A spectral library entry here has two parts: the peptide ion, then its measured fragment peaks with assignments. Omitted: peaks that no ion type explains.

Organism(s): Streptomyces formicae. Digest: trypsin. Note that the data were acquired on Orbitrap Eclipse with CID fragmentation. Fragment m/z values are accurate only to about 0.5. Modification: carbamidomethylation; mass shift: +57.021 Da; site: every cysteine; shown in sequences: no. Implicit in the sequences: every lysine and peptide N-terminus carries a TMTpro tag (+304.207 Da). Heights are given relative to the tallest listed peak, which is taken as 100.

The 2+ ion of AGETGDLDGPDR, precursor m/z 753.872
376.32	6	b1
427.16	3	y4-NH3
433.32	3	b2
444.22	71	y4
562.27	6	b3
672.39	33	y6
744.83	16	prec-H2O++
835.48	35	b6
836.33	2	b6 M+1
945.47	7	y9
948.55	4	b7
1063.54	100	b8
1131.47	7	y11
1332.59	15	b11
1333.51	4	b11 M+1
ID confidence: high

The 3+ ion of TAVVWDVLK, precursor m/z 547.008
332.32	3	y3++
431.23	12	b5++
451.31	92	y1
482.72	6	y5++
488.73	46	b6++
529.25	3	b7-H2O++
538.28	92	b7++
564.39	77	y2
565.35	14	y2 M+1
576.35	6	b3
594.85	100	b8++
663.47	5	y3
664.49	1	y3 M+1
675.45	21	b4
676.47	6	b4 M+1
778.49	3	y4
861.49	2	b5
862.44	1	b5 M+1
976.51	17	b6
977.48	9	b6 M+1
1075.57	2	b7
ID confidence: high

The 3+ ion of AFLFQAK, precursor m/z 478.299
325.73	35	y3++
392.23	80	b4++
399.22	15	y4++
451.28	100	y1
452.26	11	y1 M+1
456.21	60	b5++ or y5++
491.81	69	b6++
522.39	78	y2
633.37	5	y3-NH3
636.37	71	b3
637.39	20	b3 M+1
650.39	9	y3
783.50	27	b4
784.53	10	b4 M+1
ID confidence: high

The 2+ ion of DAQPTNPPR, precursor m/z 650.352
352.18	18	y3-NH3
369.18	27	y3
420.22	70	b1
483.27	6	y4
491.20	11	b2
619.37	67	b3
620.20	9	b3 M+1
641.38	25	prec-H2O++
681.38	37	y6
809.36	14	y7
880.48	100	y8
881.42	12	y8 M+1
913.45	6	b6-H2O
931.42	64	b6
932.35	12	b6 M+1
1125.47	8	b8
ID confidence: high

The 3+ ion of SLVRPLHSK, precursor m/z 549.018
429.71	84	b5++
443.26	11	y5++
451.29	14	y1
486.24	40	b6++
505.29	11	b2
538.54	8	y2
543.38	100	prec-H2O+++
604.31	7	b3
675.30	68	y3
742.39	38	b4-H2O
788.37	58	y4
885.53	11	y5
ID confidence: high